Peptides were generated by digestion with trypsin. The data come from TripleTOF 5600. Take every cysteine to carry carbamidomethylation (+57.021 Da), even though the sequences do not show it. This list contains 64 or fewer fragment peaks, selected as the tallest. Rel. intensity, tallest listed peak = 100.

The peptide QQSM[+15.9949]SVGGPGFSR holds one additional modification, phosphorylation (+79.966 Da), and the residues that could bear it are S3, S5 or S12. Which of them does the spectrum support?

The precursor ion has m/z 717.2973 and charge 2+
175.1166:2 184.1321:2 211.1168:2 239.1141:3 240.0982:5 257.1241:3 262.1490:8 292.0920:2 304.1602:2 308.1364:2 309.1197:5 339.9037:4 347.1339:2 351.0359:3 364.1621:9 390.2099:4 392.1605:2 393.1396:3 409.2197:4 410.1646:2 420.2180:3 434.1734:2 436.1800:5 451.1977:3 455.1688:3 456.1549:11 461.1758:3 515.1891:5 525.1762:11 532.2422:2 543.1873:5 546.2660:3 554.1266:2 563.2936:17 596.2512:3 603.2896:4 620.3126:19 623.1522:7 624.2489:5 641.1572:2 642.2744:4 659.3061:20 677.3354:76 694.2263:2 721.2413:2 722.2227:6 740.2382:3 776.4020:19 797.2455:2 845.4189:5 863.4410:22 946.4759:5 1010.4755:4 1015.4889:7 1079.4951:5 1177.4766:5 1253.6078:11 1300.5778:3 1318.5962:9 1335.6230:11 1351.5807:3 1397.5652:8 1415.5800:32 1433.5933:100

S3 carries the modification: QQS[+79.9663]M[+15.9949]SVGGPGFSR. y_9 at 863.4410 and y_10 at 1010.4755: consistent with S3, not with S5. The ion evidence from y_6 at 620.3126, y_7 at 677.3354 and y_9 at 863.4410 matches a modified S3 and not a modification on S12.

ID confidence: near certain, 99%
Peak assignments: y_1 175.1166, y_2 262.1490, y_3 409.2197, y_5 563.2936, y_6 620.3126, y_7 677.3354, y_8 776.4020, y_9 863.4410, y_10 1010.4755, y_11 1177.4766, b_2 257.1241, y_5-NH3 546.2660, y_6-NH3 603.2896, y_9-H2O 845.4189, y_10-CH4SO 946.4759, y_11-H3PO4 1079.4951, b_2-H2O 239.1141, b_2-NH3 240.0982, b_4-NH3 554.1266, b_5-NH3 641.1572, b_6-NH3 740.2382, b_7-NH3 797.2455, p 1433.5933